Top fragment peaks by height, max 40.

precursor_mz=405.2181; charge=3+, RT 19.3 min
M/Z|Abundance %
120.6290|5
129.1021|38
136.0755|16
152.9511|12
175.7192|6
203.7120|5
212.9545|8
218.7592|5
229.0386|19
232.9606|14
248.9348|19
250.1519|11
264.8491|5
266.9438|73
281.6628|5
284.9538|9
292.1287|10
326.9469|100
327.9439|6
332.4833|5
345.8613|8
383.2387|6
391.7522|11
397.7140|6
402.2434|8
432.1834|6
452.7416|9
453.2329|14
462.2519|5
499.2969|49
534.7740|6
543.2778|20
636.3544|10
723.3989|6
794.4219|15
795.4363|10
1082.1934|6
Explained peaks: 402.24 = y3 +NLR, 499.30 = y4 +P, 250.15 = y4++, 636.35 = y5 +H, 794.42 = y7 +AS, 397.71 = y7++, 543.28 = y9++ +YQ, 452.74 = y8-H2O++, 453.23 = y8-NH3++, 136.08 = imm Y
Rank 1: KYQASHPNLR
Conf.: secure, 99%
Lower-ranked matches: -
Mods: none
Calculated mass: 1212.6364 Da
Precursor mass error: -3.2 ppm
Intensity explained: 28%
Bonds covered: 5 of 9
Precursor neutral mass: 1212.632 Da
Order taken from the database: Y2-Q3, A4-S5, N8-R10

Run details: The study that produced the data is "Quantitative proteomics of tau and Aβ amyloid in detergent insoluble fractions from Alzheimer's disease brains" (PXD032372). Organism of origin: Homo sapiens. Sample conditions: material: frontal cortex; clinical group: Alzheimer's disease. Peptides were produced with Lys-N as the protease. Instrument and fragmentation method: Orbitrap Eclipse, HCD.